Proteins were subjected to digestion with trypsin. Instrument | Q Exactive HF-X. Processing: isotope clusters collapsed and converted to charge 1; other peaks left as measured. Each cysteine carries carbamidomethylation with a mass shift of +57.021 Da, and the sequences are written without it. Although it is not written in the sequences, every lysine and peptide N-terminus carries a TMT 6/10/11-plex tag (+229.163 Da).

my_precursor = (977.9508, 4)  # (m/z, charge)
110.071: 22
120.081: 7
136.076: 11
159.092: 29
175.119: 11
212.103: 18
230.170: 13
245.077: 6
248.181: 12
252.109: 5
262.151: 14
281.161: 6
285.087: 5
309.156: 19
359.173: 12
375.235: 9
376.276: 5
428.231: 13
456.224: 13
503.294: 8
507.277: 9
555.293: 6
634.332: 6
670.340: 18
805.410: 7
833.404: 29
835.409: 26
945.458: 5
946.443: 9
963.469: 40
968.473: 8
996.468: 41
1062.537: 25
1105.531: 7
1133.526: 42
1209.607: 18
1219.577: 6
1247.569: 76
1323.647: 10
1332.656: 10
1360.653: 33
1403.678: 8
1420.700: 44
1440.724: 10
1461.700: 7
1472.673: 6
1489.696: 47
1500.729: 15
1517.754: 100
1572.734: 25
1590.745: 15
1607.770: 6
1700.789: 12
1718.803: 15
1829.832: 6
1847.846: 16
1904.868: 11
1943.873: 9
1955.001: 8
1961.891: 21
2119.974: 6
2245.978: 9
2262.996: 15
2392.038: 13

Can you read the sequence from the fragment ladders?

The precursor ion at m/z 977.9508 carries charge 4+, so its neutral mass is 3907.774 Da.

Reading from the C-terminal end, the y series starts at water plus a proton (19.018):
y1 175.119: +156.101 = R
y2 262.151: +87.032 = S
y3 375.235: +113.084 = L/I
y4 503.294: +128.059 = Q
y5 634.332: +131.038 = M
y7 835.409: +201.077 = a gap that fits N + S (order open)
y8 963.469: +128.060 = Q
y9 1062.537: +99.068 = V
y10 1209.607: +147.070 = F
y11 1323.647: +114.040 = N
y12 1420.700: +97.053 = P
y13 1517.754: +97.054 = P
How far from the last y ion to MH+? 2391.03 = a gap that this step does not resolve

b series, read from the N-terminus, starting from a proton (1.007):
b(n) 507.277: +506.270 = a gap that fits N + Y, after taking off the terminal +229.16 (order open)
b(n) 670.340: +163.063 = Y
b(n) 833.404: +163.064 = Y
b(n) 996.468: +163.064 = Y
b(n) 1133.526: +137.058 = H
b(n) 1247.569: +114.043 = N
b(n) 1360.653: +113.084 = L/I
b(n) 1489.696: +129.043 = E
b(n) 1590.745: +101.049 = T
b(n) 1718.803: +128.058 = Q
b(n) 1847.846: +129.043 = E
b(n) 1904.868: +57.022 = G
b(n) 1961.891: +57.023 = G
b(n) 2262.996: +301.105 = a gap that fits D + W (order open)
b(n) 2392.038: +129.042 = E

Together the steps give (506.270 Da)YYYHNLETQEGG(301.105 Da)EPPNFVQ(201.077 Da)MQLSR, with each open stretch written as its mass. Each L may be isoleucine.

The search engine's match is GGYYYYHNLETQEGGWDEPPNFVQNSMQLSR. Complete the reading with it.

506.270 = (+229.16)-GGY (calculated 506.269)
301.105 = WD (calculated 301.106)
201.077 = NS (calculated 201.075)
The peptide's calculated mass is 3907.774 Da.

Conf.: 99%
Marked peaks: 175.119 = y1, 262.151 = y2, 375.235 = y3, 503.294 = y4, 634.332 = y5, 835.409 = y7, 963.469 = y8, 1062.537 = y9, 1209.607 = y10, 1323.647 = y11, 1420.700 = y12, 1517.754 = y13, 507.277 = b3, 670.340 = b4, 833.404 = b5, 996.468 = b6, 1133.526 = b7, 1247.569 = b8, 1360.653 = b9, 1489.696 = b10, 1590.745 = b11, 1718.803 = b12, 1847.846 = b13, 1904.868 = b14, 1961.891 = b15, 2262.996 = b17, 2392.038 = b18, 309.156 = y5-NH3 2+, 945.458 = y8-H2O, 946.443 = y8-NH3, 1403.678 = y12-NH3, 1500.729 = y13-NH3, 1472.673 = b10-NH3, 1572.734 = b11-H2O, 1700.789 = b12-H2O, 1829.832 = b13-H2O, 1943.873 = b15-H2O, 2245.978 = b17-NH3, 805.410 = a5, 968.473 = a6, 1105.531 = a7, 1219.577 = a8, 1332.656 = a9, 1461.700 = a10, 212.103 = internal PN, 245.077 = internal DE, 252.109 = internal HN, 359.173 = internal PNF, 456.224 = internal PPNF, 555.293 = internal PPNFV, 110.071 = imm. H, 120.081 = imm. F, 136.076 = imm. Y, 159.092 = imm. W, 230.170 = tag ion